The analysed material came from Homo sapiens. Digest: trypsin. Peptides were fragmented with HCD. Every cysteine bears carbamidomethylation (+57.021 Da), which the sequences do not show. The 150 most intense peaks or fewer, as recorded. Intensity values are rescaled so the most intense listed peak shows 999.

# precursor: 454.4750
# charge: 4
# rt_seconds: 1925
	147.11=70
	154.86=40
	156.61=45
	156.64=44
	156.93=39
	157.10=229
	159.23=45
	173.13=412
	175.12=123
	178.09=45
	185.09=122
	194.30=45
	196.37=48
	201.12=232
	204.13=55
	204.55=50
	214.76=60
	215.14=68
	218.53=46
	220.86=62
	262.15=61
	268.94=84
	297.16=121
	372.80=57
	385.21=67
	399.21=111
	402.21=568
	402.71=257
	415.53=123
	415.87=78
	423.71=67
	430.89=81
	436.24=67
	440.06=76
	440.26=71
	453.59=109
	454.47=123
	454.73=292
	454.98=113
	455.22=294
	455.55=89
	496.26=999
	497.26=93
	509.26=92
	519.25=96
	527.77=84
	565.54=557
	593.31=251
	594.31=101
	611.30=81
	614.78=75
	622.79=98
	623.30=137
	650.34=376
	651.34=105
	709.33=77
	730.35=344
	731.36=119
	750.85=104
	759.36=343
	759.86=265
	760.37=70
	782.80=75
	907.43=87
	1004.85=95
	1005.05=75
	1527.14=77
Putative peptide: PSLTTAHAEEQGPPHSR, probability 99%
Modifications: none; Chemical formula: C76H119N25O27; Precursor mass error: +0.1 ppm; Intensity explained: 50%; Cleavages seen: 11 of 16; Protein's organism: Homo sapiens
Marked peaks:
m/z 157.10: a2
m/z 173.13: internal SL-CO
m/z 175.12: y1
m/z 185.09: b2
m/z 201.12: internal SL
m/z 215.14: internal LT
m/z 262.15: y2
m/z 297.16: y5^2
m/z 399.21: y3
m/z 415.53: y11^3
m/z 415.87: y11^3 M+1
m/z 454.47: precursor^4
m/z 496.26: y4
m/z 497.26: y4 M+1
m/z 519.25: b10^2
m/z 593.31: y5
m/z 594.31: y5 M+1
m/z 622.79: y11^2
m/z 623.30: y11^2 M+1
m/z 650.34: y6
m/z 651.34: y6 M+1
m/z 750.85: y14-NH3^2
m/z 759.36: y14^2
m/z 759.86: y14^2 M+1
m/z 907.43: y8